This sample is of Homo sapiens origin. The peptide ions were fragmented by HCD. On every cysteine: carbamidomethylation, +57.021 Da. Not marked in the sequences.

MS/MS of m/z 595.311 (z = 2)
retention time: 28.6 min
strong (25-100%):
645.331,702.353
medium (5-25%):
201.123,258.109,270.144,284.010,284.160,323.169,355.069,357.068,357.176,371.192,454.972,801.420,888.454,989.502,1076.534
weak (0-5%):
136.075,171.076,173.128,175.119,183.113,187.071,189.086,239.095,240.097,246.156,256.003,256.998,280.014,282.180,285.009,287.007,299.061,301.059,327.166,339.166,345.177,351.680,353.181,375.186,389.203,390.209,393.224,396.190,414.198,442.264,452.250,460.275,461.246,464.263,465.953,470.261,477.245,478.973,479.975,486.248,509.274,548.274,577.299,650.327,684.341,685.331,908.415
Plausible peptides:
- ISTSVGPSASQR - near certain, 99%
Chemical formula: C48H84N16O19; Calculated mass: 1188.6099 Da; Bonds covered: 10 of 11; Observed mass: 1188.607 Da; Residues the ladder does not order: S10-Q11
Matched peaks: 702.353 y(7), 645.331 y(6), 801.420 y(8), 888.454 y(9), 989.502 y(10), 1076.534 y(11), 371.192 b(4)-H2O, 284.160 b(3)-H2O, 201.123 b(2), 323.169 y(6)++, 390.209 y(3), 173.128 a(2), 486.248 y(10)-H2O++, 171.076 ST-H2O internal, 685.331 y(7)-NH3, 175.119 y(1), 189.086 ST internal, 470.261 b(5)-H2O, 375.186 STSV internal, 684.341 y(7)-H2O, 351.680 y(7)++, 461.246 y(4), 389.203 b(4), 548.274 y(5), 183.113 b(2)-H2O, 345.177 TSVG internal